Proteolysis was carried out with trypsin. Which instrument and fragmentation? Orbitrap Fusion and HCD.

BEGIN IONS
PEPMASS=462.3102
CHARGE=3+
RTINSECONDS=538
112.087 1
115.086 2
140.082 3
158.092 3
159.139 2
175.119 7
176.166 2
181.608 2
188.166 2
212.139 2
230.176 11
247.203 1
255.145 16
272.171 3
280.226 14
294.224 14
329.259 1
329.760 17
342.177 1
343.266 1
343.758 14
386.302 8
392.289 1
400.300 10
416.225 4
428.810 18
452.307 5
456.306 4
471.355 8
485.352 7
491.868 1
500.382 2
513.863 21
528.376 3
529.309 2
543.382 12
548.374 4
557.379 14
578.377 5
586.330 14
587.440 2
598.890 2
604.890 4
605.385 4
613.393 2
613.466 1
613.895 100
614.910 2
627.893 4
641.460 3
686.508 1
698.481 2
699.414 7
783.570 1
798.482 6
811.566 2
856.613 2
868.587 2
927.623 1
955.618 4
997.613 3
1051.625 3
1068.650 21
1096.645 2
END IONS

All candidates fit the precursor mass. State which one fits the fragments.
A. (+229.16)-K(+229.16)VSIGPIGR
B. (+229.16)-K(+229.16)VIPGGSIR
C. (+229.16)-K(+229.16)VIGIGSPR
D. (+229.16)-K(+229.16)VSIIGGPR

Answer: C
Matched ions (b and y): 5 for A, 7 for B, 15 for C and 7 for D.

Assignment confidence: 0.99
Fragment ions: 112.087: imm(R-NH3) | 158.092: y1-NH3 | 175.119: y1 | 255.145: y2-NH3 | 272.171: y2 | 294.224: b1++ | 342.177: y3-NH3 | 343.758: b2++ | 400.300: b3++ | 416.225: y4 | 428.810: b4++ | 456.306: precursor-H2O+++ | 485.352: b5++ | 513.863: b6++ | 529.309: y5 | 548.374: b7-H2O++ | 557.379: b7++ | 586.330: y6 | 587.440: b1 | 686.508: b2 | 699.414: y7 | 798.482: y8 | 856.613: b4